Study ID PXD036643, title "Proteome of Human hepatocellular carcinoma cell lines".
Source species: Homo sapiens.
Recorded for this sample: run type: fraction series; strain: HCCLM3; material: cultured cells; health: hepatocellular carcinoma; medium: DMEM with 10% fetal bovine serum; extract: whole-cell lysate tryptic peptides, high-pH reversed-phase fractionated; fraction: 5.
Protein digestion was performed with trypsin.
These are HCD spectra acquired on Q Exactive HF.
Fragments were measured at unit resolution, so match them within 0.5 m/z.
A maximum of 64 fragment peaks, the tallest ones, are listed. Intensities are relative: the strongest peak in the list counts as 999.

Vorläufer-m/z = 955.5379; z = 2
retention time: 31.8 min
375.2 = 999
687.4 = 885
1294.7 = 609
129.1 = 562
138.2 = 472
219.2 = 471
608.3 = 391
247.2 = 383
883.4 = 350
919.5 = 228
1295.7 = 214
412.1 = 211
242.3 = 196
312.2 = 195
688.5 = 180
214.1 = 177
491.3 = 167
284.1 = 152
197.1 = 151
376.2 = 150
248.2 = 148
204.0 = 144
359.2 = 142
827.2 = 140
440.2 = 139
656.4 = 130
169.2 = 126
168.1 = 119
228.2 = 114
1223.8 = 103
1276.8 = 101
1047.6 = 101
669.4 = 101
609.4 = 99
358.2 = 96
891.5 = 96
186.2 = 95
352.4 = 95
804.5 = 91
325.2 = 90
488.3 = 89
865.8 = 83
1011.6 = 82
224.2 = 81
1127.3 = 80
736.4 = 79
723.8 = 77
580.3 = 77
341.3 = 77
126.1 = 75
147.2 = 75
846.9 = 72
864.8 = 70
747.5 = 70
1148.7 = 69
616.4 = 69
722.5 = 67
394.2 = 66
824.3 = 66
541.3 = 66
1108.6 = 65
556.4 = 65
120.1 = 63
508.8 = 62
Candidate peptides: {"FVQLKPGEKPVPVDQTK": 0.99}
Mass error: -3.2 ppm; Explained intensity: 51%; Backbone bonds with an ion: 9 of 16; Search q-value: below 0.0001; Protein: Mediator of RNA polymerase II transcription subunit 6 (MED6, O75586); Location: 192-208; Species: Homo sapiens
Peak identities:
m/z 147.2: y1
m/z 491.3: y4
m/z 687.4: y6
m/z 883.4: y8
m/z 1011.6: y9
m/z 1294.7: y12
m/z 247.2: b2
m/z 375.2: b3
m/z 488.3: b4
m/z 616.4: b5
m/z 1223.8: b11
m/z 129.1: y1-H2O
m/z 359.2: y3-NH3
m/z 669.4: y6-H2O
m/z 1276.8: y12-H2O
m/z 219.2: a2
m/z 358.2: b3-NH3 or y3-H2O
m/z 688.5: y6 iso1
m/z 1295.7: y12 iso1